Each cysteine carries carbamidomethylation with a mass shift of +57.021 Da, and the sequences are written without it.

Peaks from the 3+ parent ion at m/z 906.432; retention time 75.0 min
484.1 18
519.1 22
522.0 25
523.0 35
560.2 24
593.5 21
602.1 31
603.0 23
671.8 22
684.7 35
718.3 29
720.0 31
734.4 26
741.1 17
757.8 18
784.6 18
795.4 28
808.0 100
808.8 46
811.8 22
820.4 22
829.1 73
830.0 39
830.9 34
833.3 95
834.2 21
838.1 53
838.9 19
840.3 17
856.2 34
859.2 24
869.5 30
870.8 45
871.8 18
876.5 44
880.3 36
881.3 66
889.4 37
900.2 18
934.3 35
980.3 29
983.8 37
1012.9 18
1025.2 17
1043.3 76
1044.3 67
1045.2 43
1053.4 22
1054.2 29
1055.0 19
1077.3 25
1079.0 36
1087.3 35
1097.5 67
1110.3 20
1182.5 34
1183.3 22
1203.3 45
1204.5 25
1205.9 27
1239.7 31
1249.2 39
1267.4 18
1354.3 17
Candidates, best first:
  QLLEQFDKTPWQCPPDSQWWK (probable)
Molecular formula: C126H177N31O35S
Theoretical neutral mass: 2716.2744 Da
Share of listed intensity explained: 21%
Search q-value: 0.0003
Identified fragments:
y3	519.1
y5	734.4
y8	1043.3
y9	1203.3
y12^2	808.0
y15^2	980.3
y16^2	1053.4
y18^2	1182.5
b4	484.1
b12^2	757.8
b13^2	838.1

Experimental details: The sample was digested using trypsin. Fragmentation used: CID. Low-resolution MS/MS; allow 0.5 m/z on fragment masses.